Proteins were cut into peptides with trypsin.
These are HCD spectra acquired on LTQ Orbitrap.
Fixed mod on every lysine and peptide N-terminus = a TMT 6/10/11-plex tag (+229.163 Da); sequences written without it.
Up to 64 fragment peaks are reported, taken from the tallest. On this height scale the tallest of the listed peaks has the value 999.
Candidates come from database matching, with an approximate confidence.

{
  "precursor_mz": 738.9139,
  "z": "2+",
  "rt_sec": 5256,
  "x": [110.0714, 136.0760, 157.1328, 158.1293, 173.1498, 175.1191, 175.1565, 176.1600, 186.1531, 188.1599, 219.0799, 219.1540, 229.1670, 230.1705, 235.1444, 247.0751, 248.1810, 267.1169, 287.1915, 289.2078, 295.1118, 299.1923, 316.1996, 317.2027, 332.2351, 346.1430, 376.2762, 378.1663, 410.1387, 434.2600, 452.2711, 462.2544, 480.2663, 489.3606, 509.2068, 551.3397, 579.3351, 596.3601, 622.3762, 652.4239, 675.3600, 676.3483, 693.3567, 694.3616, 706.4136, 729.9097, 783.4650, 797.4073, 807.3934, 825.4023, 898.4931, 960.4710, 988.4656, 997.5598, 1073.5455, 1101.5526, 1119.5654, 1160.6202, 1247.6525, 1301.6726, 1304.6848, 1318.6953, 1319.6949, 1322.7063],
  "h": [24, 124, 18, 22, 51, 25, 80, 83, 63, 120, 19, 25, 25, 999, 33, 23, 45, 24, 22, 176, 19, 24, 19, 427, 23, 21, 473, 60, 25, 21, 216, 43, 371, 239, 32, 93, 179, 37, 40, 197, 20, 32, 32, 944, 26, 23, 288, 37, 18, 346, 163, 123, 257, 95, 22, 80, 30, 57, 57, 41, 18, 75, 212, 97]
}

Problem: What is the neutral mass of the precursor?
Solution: Neutral mass: 1475.813 Da; formula: (m/z − 1.00728) × 2.

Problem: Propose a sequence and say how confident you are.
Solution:
- SYVDMYLK: 99%

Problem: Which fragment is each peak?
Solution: 376.2762: y1; 489.3606: y2; 652.4239: y3; 783.4650: y4; 898.4931: y5; 997.5598: y6; 1160.6202: y7; 317.2027: b1; 480.2663: b2; 579.3351: b3; 694.3616: b4; 825.4023: b5; 988.4656: b6; 1101.5526: b7; 462.2544: b2-H2O; 676.3483: b4-H2O; 807.3934: b5-H2O; 289.2078: a1; 452.2711: a2; 551.3397: a3; 797.4073: a5; 960.4710: a6; 729.9097: p-H2O++; 219.0799: internal DM-CO; 247.0751: internal DM; 267.1169: internal MY-CO; 295.1118: internal MY; 346.1430: internal VDM; 378.1663: internal YVD; 410.1387: internal DMY; 509.2068: internal YVDM; 136.0760: imm Y; 230.1705: cleaved tag

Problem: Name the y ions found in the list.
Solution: y1, y2, y3, y4, y5, y6 and y7.

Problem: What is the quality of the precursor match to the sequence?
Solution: The computed m/z is 738.9123; the error is therefore +2.2 ppm.